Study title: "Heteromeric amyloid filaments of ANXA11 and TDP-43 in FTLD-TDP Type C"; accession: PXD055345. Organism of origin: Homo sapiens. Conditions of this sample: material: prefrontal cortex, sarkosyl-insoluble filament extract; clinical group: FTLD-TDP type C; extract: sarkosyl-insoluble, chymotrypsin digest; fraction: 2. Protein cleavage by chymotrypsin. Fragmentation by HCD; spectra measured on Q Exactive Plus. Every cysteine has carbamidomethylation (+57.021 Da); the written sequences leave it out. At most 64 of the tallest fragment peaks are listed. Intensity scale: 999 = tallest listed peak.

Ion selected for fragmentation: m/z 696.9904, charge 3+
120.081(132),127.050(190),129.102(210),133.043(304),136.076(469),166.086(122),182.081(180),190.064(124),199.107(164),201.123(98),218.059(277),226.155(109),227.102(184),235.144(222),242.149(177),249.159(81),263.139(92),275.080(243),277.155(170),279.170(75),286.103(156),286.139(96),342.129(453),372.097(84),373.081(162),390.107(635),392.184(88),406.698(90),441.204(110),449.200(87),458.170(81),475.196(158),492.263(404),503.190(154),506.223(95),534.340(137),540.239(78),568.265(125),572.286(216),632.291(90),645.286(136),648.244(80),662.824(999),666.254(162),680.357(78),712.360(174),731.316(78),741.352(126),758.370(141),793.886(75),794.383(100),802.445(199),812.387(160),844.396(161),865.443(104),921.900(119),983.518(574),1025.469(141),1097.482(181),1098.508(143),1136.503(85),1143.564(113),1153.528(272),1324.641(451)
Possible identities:
#1 CGGDIYVPEDPKLKDGYY [very strong]
Modifications: only the fixed ones; Theoretical neutral mass: 2087.9510 Da; Matched intensity: 66%; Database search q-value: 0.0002; Protein match: 4-trimethylaminobutyraldehyde dehydrogenase (ALDH9A1, P49189); Taxon: Homo sapiens; Precursor neutral mass: 2087.949 Da; Stretches of unproven order: C1-G2, P8-D10, P11-K12, K14-D15, G16-Y17
Peak labels: 133.043 -> a1+ | 136.076 -> imm(Y) | 182.081 -> y1+ | 190.064 -> a2+ | 199.107 -> int(PE-CO) | 218.059 -> b2+ | 226.155 -> int(PK) | 227.102 -> int(PE) | 235.144 -> int(YV-CO) | 249.159 -> int(IY-CO) | 263.139 -> int(YV) | 275.080 -> b3+ | 277.155 -> int(IY) | 286.139 -> int(GDI) | 342.129 -> int(PED) | 372.097 -> b4-H2O+ | 390.107 -> b4+ | 392.184 -> int(DIY) | 449.200 -> int(GDIY) | 475.196 -> a5+ | 492.263 -> y8++ | 503.190 -> b5+ | 645.286 -> y5+ | 648.244 -> b6-H2O+ | 662.824 -> y11++ | 666.254 -> b6+ | 680.357 -> int(PEDPKL) | 712.360 -> y12++ | 758.370 -> y6+ | 793.886 -> y13++ | 794.383 -> y13++ isotope | 844.396 -> b15++ | 983.518 -> y8+ | 1324.641 -> y11+
Likely also present: IQQCTDDVRLF (2+, m/z 697.84): 166.086 -> y1+ | 242.149 -> b2+ | 279.170 -> y2+ | 534.340 -> y4+ | 865.443 -> y7+ | 1025.469 -> y8+ | 1153.528 -> y9+